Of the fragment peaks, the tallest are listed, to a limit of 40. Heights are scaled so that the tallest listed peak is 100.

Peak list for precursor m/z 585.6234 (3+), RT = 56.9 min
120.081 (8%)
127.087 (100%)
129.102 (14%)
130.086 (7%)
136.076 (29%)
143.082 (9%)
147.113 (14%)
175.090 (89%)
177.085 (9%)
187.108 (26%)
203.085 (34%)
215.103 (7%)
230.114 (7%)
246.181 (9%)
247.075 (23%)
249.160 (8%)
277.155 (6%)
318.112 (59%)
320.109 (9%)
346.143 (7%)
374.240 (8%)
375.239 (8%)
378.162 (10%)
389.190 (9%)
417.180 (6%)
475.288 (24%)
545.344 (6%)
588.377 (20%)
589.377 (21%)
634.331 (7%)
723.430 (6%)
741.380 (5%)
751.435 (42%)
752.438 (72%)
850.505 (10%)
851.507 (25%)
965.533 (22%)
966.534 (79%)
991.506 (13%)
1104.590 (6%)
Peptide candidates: {"AAMDVYLTQVKDSAN(deam)K": "60%", "AAMDVYLTQ(deam)VKDSANK": "25%", "something else": "15%"}
Protein match: Apolipoprotein A-I (LOC127362115, A0A8P4GDQ8) | Residues: 34-49 | Protein's organism: Dicentrarchus labrax | Observed mass: 1753.848 Da
Ion assignments, assuming the first: 129.10 [y_1-H2O]; 130.09 [y_1-NH3]; 136.08 [immonium Y]; 143.08 [b_2]; 147.11 [y_1]; 634.33 [y_11++]; 741.38 [y_13++]; 991.51 [y_9]; 1104.59 [y_10]

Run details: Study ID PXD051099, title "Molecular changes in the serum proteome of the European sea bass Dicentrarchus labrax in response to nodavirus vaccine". Source species: Dicentrarchus labrax. The protease used was trypsin. The spectra were recorded on Orbitrap Exploris 480.